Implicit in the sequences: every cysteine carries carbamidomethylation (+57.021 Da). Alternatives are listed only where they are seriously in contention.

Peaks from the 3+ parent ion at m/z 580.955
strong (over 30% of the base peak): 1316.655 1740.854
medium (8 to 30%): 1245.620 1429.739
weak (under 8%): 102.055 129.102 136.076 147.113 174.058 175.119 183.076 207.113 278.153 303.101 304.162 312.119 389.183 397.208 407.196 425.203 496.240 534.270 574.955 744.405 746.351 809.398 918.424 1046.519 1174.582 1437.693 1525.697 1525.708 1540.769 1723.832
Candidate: [Gln->pyro-Glu]-QAELAAQKAREEEER (0.99)
Modified residues: cyclisation to pyroglutamate on the N-terminus
Chemical formula: C71H117N23O28
Calculated mass: 1739.8438 Da
Explained intensity: 85%
Bonds covered: 9 of 14
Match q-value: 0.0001
Protein's organism: Homo sapiens
Precursor neutral mass: 1739.843 Da
Order not shown by the fragments: Q1-A2, A9-E13
Ion assignments: precursor (1740.85) | y11 (1316.66) | y10 (1245.62) | y12 (1429.74) | y9 (1174.58) | b4 (425.20) | b3 (312.12) | y2 (304.16) | y13-H2O (1540.77) | y8 (1046.52) | b5 (496.24) | imm. E (102.06) | a4 (397.21) | precursor-H2O³⁺ (574.96) | b4-H2O (407.20) | y7 (918.42) | b2 (183.08) | y1 (175.12) | b13 (1437.69)

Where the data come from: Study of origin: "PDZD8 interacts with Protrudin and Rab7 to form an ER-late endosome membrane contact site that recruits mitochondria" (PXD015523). Sample source (organism): Homo sapiens. DSP-crosslinked HCT116 lysates; antibody pull-down on protein G magnetic beads, on-column trypsin digestion, C18 StageTips; 50 cm PepMap column, 140 min gradient, Q Exactive Plus, data-dependent top-10 HCD; MaxQuant/Andromeda peak lists. The sample: strain: HCT116; material: cells; treatment: DSP crosslinking; extract: immunoprecipitation, on-bead tryptic digest. The protease used was trypsin. Which instrument? Q Exactive Plus. Multiply charged fragments may be listed at their singly charged m/z, since the data were charge-deconvoluted.